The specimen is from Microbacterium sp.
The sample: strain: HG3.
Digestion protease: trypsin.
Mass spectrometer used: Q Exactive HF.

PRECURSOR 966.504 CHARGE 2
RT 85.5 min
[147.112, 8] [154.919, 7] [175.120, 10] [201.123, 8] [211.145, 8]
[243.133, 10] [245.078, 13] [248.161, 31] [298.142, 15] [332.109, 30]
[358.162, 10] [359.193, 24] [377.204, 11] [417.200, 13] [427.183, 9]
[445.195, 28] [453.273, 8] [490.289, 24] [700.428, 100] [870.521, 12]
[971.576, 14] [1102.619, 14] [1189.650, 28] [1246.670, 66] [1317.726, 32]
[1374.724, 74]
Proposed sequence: LSDELGAGSMTGLPIIETK (99%)
Modifications: none | Chemical formula: C83H142N20O30S
What each peak is:
ion	m/z
y1	147.112
b2	201.123
int(LP)	211.145
int(EL)	243.133
int(DE)	245.078
y2	248.161
b3-H2O	298.142
int(SDE)	332.109
int(DEL)	358.162
y3-H2O	359.193
y3	377.204
a4	417.200
b4-H2O	427.183
b4	445.195
int(PIIE)	453.273
y4	490.289
y6	700.428
y8	870.521
y9	971.576
y10	1102.619
y11	1189.650
y12	1246.670
y13	1317.726
y14	1374.724